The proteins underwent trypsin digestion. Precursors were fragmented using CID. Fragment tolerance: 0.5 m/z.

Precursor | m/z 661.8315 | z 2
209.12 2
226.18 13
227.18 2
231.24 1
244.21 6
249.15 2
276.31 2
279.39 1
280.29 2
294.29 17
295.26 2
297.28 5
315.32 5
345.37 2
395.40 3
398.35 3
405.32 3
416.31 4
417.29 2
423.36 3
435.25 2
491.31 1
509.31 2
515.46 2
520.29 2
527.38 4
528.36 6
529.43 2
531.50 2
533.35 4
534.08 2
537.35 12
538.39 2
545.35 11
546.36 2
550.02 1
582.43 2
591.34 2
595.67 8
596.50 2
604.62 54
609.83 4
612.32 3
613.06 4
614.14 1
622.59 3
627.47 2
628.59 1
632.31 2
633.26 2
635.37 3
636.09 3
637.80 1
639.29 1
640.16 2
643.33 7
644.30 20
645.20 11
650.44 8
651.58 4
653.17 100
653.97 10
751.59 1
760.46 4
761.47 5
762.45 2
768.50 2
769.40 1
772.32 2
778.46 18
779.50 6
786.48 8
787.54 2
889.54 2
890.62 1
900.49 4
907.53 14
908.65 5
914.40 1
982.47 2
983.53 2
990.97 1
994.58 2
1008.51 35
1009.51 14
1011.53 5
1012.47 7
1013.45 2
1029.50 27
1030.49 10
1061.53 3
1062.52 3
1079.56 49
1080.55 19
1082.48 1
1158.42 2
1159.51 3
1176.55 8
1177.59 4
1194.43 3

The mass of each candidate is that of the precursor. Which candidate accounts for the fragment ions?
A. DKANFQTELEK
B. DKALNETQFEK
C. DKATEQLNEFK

Answer C: DKATEQLNEFK.

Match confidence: 0.99
Peaks accounted for: 226.18 is b2-H2O, 244.21 is b2, 276.31 is y2-H2O, 294.29 is y2, 297.28 is b3-H2O, 315.32 is b3, 398.35 is b4-H2O, 405.32 is y3-H2O, 416.31 is b4, 417.29 is b4 M+1, 423.36 is y3, 527.38 is b5-H2O, 528.36 is b5-NH3, 529.43 is b5-NH3 M+1, 537.35 is y4, 538.39 is y4 M+1, 545.35 is b5, 546.36 is b5 M+1, 595.67 is y10-H2O²⁺, 604.62 is y10²⁺, 650.44 is y5, 651.58 is y5 M+1, 653.17 is p-H2O²⁺, 760.46 is y6-H2O, 761.47 is y6-NH3, 762.45 is y6-NH3 M+1, 768.50 is b7-H2O, 778.46 is y6, 779.50 is y6 M+1, 786.48 is b7, 787.54 is b7 M+1, 900.49 is b8, 907.53 is y7, 908.65 is y7 M+1, 1008.51 is y8, 1009.51 is y8 M+1, 1011.53 is b9-H2O, 1012.47 is b9-NH3, 1013.45 is b9-NH3 M+1, 1029.50 is b9, 1030.49 is b9 M+1, 1061.53 is y9-H2O, 1062.52 is y9-NH3, 1079.56 is y9, 1080.55 is y9 M+1, 1159.51 is b10-NH3, 1176.55 is b10, 1177.59 is b10 M+1